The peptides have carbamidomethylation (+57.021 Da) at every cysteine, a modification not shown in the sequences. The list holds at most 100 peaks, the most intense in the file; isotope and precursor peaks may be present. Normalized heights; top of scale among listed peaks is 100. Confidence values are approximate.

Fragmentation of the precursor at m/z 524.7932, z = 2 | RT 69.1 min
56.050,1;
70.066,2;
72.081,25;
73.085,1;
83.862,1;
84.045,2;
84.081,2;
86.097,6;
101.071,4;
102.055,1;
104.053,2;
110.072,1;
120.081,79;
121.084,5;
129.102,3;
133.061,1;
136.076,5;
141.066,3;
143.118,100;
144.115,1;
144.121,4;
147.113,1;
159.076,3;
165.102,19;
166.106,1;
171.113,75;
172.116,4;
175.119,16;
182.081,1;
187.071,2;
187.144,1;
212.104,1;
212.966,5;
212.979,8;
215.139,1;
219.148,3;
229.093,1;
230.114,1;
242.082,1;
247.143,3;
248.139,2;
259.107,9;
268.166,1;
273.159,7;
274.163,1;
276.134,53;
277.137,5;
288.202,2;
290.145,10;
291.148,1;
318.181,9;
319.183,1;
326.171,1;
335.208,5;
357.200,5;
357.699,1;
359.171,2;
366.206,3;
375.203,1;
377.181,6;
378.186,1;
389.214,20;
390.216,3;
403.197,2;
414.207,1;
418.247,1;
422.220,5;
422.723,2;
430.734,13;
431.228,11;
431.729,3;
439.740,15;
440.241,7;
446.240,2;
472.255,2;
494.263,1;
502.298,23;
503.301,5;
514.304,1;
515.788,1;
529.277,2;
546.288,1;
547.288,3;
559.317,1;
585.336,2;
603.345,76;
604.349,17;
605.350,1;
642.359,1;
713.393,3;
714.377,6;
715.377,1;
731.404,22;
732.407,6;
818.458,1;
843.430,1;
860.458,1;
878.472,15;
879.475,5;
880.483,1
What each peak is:
175.119 y1 +R
290.145 y2 +D
389.214 y3 +V
502.298 y4 +L
603.345 y5 +T
731.404 y6 +Q
366.206 y6++
878.472 y7 +F
439.740 y7++
171.113 b2 +AV
318.181 b3 +F
446.240 b4 +Q
547.288 b5 +T
585.336 y5-H2O
713.393 y6-H2O
714.377 y6-NH3
357.200 y6-H2O++
860.458 y7-H2O
430.734 y7-H2O++
431.228 y7-NH3++
529.277 b5-H2O
642.359 b6-H2O
143.118 a2
418.247 a4
515.788 p-H2O++
187.144 int TL-CO
212.104 int QT-H2O
215.139 int TL
219.148 int VF-CO
230.114 int QT
247.143 int VF
248.139 int FQ-CO
276.134 int FQ
359.171 int FQT-H2O
375.203 int VFQ
377.181 int FQT
72.081 Imm-V
84.045 Imm-Q-NH3
86.097 Imm-L/I
101.071 Imm-Q
120.081 Imm-F
73.085 Imm-V isotope
121.084 Imm-F isotope
144.121 a2 isotope
172.116 b2 isotope
277.137 int FQ isotope
291.148 y2 isotope
319.183 b3 isotope
357.699 y6-H2O++ isotope
378.186 int FQT isotope
390.216 y3 isotope
431.729 y7-NH3++ isotope
440.241 y7++ isotope
503.301 y4 isotope
604.349 y5 isotope
605.350 y5 2nd isotope
715.377 y6-NH3 isotope
732.407 y6 isotope
879.475 y7 isotope
880.483 y7 2nd isotope
Best hit: AVFQTLVDR - 99%
PTMs: none; Elemental formula: C47H77N13O14; Backbone bonds with an ion: 7 of 8; Source protein: Elongation factor 1-gamma (CNAG_00417, J9VLI9); Residues: 126-134; Precursor neutral mass: 1047.572 Da; Order not shown by the fragments: A1-V2

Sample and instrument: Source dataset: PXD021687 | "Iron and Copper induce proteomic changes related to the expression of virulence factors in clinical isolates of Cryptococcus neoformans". The sample was sourced from Cryptococcus neoformans VNI. The study asks how combined iron and copper exposure changes the cytoplasmic proteome of two clinical isolates of Cryptococcus neoformans var. grubii VNI with high and low pathogenicity. Each isolate was grown in minimal medium with or without 50 µM iron plus 500 µM copper, in four biological replicates, and the conditions were compared by label-free quantitative proteomics. Conditions of this sample: strain: clinical isolate 2807 (VNI); material: cytoplasmic protein extract of yeast cells; medium: minimal medium. Digestion was done with trypsin. Recorded on Q Exactive HF.